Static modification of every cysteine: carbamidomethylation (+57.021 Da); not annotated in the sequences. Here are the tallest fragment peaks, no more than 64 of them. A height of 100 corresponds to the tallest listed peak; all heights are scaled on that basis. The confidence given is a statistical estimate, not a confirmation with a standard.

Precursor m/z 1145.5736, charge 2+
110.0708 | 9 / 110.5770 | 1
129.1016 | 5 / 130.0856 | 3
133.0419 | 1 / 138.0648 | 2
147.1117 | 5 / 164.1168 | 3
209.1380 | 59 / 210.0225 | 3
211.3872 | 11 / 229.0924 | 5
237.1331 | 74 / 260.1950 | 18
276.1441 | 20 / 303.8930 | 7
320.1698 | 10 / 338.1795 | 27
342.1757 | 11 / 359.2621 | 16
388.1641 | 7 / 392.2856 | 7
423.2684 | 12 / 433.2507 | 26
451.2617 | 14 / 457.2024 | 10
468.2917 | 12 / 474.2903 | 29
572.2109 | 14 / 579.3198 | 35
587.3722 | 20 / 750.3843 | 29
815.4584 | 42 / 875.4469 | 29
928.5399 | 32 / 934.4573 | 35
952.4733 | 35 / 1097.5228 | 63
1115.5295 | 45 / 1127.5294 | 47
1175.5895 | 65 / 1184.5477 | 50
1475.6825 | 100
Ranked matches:
* HVTIQNGTTYSCINNIDVLK - 99%
Mods: only the fixed ones; Formula: C98H160N28O33S; Precursor error: -4.2 ppm; Matched intensity: 77%; Bond coverage: 14 of 19; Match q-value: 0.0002; Measured neutral mass: 2289.133 Da; Order not fixed by the main ion series: H1-V2, N6-G7, S11-C12
Peak identities: 147.1117 = y1 | 260.1950 = y2 | 359.2621 = y3 | 474.2903 = y4 | 587.3722 = y5 | 815.4584 = y7 | 928.5399 = y8 | 1175.5895 = y10 | 237.1331 = b2 | 338.1795 = b3 | 451.2617 = b4 | 579.3198 = b5 | 750.3843 = b7 | 952.4733 = b9 | 1115.5295 = b10 | 1475.6825 = b13 | 129.1016 = y1-H2O | 130.0856 = y1-NH3 | 320.1698 = b3-H2O | 433.2507 = b4-H2O | 1097.5228 = b10-H2O | 209.1380 = a2 | 423.2684 = a4 | 229.0924 = NN internal | 342.1757 = INN internal | 388.1641 = CIN internal | 457.2024 = NNID internal | 110.0708 = Imm-H | 133.0419 = Imm-C(cam)

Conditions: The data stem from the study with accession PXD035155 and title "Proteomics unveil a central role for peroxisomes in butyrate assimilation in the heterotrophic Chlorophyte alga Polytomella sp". Taxon: Polytomella sp. SAG 198.80. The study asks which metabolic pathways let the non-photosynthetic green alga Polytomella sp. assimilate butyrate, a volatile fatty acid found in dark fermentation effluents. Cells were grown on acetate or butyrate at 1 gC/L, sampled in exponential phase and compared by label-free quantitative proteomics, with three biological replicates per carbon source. Sample conditions: strain: SAG 198.80; material: cells; medium: HAP medium with acetate (1 gC/L); time: exponential growth phase. The digesting enzyme was trypsin. These spectra were measured on Q Exactive HF.